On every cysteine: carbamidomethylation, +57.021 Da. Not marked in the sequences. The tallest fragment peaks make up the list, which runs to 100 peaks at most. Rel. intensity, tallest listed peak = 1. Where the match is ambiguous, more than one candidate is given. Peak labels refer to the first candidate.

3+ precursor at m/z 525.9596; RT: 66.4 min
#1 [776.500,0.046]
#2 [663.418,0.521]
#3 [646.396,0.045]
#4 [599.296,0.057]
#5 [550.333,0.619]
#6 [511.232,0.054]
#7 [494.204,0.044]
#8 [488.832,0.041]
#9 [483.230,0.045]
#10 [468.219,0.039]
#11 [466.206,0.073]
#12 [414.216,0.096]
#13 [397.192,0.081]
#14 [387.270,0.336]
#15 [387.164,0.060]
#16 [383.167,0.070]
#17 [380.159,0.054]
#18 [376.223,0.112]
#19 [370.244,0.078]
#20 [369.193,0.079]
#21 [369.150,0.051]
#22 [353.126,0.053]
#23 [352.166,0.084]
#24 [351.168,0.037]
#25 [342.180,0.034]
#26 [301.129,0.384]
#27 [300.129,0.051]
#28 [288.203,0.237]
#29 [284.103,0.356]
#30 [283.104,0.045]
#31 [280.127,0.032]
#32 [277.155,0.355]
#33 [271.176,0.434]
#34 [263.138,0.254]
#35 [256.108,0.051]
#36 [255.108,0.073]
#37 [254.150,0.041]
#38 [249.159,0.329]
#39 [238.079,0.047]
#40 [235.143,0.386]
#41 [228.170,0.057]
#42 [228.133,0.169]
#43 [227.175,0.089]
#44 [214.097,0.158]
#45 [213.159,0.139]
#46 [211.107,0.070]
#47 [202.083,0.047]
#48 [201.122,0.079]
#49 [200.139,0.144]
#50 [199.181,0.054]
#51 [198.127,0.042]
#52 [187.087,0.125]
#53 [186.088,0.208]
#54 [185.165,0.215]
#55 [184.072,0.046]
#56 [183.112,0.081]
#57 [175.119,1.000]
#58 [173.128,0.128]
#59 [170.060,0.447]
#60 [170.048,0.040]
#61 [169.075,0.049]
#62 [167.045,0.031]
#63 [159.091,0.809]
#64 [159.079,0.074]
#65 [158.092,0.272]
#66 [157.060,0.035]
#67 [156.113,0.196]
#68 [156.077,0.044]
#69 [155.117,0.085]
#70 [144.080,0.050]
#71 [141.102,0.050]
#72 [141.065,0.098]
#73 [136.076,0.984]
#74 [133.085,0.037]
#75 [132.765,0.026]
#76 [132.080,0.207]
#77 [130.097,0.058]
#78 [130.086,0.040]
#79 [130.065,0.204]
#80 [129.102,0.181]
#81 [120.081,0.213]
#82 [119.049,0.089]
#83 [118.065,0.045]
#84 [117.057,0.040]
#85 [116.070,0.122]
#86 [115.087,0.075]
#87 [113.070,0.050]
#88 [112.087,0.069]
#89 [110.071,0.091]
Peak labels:
| m/z | ion |
|---|---|
| 175.119 | y1 +R |
| 288.203 | y2 +I |
| 387.270 | y3 +V |
| 550.333 | y4 +Y |
| 663.418 | y5 +L |
| 776.500 | y6 +L |
| 301.129 | b2 +WN |
| 414.216 | b3 +I |
| 599.296 | b5 +NA |
| 158.092 | y1-NH3 |
| 271.176 | y2-NH3 |
| 370.244 | y3-NH3 |
| 646.396 | y5-NH3 |
| 284.103 | b2-NH3 |
| 511.232 | b4-NH3 |
| 173.128 | int. SL-CO |
| 183.112 | int. SL-H2O |
| 184.072 | int. NS-H2O |
| 185.165 | int. VI-CO |
| 186.088 | int. NA |
| 199.181 | int. LL-CO |
| 200.139 | int. NI-CO |
| 201.122 | int. SL |
| 202.083 | int. NS |
| 213.159 | int. VI |
| 227.175 | int. LL |
| 228.133 | int. NI |
| 235.143 | int. YV-CO |
| 249.159 | int. LY-CO |
| 263.138 | int. YV |
| 277.155 | int. LY |
| 300.129 | int. NAN |
| 376.223 | int. LYV |
| 387.164 | int. NANS |
| 112.087 | imm(R-NH3) |
| 136.076 | imm(Y) |
| 159.091 | imm(W) |
First choice: WNINANSLLYVIR
P(correct): 0.99
Not ruled out: -
Modifications: none | Calculated mass: 1574.8569 Da | Share of listed intensity explained: 69% | Cleavages seen: 9 of 12 | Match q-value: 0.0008 | Residues the ladder does not order: W1-N2, N4-A5, N6-S7

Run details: Digestion protease: trypsin. Precursor fragmentation: HCD.